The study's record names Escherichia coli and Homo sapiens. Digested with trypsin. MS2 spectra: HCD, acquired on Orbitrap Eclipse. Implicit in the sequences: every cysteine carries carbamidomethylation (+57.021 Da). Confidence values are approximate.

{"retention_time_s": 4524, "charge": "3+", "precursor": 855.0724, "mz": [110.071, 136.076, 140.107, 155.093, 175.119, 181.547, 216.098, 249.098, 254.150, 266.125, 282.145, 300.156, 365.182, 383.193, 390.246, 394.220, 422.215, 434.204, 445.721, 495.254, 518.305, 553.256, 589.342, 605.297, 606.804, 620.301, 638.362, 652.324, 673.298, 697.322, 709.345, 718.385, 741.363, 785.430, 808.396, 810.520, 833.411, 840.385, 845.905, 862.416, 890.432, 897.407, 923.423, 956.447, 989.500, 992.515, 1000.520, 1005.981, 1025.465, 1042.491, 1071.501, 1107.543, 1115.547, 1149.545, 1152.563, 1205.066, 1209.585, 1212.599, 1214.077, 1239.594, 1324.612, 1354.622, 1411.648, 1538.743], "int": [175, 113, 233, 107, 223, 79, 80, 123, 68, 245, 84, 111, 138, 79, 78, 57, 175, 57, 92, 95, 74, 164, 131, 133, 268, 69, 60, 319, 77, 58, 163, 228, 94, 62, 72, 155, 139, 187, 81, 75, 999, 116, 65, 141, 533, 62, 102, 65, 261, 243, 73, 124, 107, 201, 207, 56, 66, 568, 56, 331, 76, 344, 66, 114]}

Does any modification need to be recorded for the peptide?
Yes. Modification list: propionylation on K11.

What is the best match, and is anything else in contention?
HQGVMVGMGQK[+56.0262]DSYVGDEAQSKR [90%]

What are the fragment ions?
{"imm H": 110.071, "imm Y": 136.076, "y(1)": 175.119, "int(QS)": 216.098, "b(2)-NH3": 249.098, "b(2)": 266.125, "int(K[+56.0262]D)": 300.156, "y(3)": 390.246, "a(4)": 394.220, "b(4)": 422.215, "y(8)++": 445.721, "y(9)++": 495.254, "y(4)": 518.305, "b(5)": 553.256, "y(5)": 589.342, "b(11)++": 605.297, "y(11)++": 620.301, "b(6)": 652.324, "b(13)-H2O++": 697.322, "b(7)": 709.345, "y(6)": 718.385, "y(7)": 833.411, "b(8)": 840.385, "y(15)++": 862.416, "y(8)": 890.432, "b(9)": 897.407, "b(17)++": 923.423, "y(17)++": 956.447, "y(9)": 989.500, "y(18)++": 1005.981, "b(10)": 1025.465, "y(19)++": 1071.501, "y(21)++": 1149.545, "y(10)": 1152.563, "y(22)-NH3++": 1205.066, "b(11)": 1209.585, "y(11)": 1239.594, "b(12)": 1324.612, "y(12)": 1354.622, "b(13)": 1411.648, "y(13)": 1538.743}

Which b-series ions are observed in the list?
b2, b4, b5, b6, b7, b8, b9, b10, b11, b12, b13 and b17.

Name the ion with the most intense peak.
That's y(8) at m/z 890.432, in other words the last 8 residues (GDEAQSKR), charge 1+.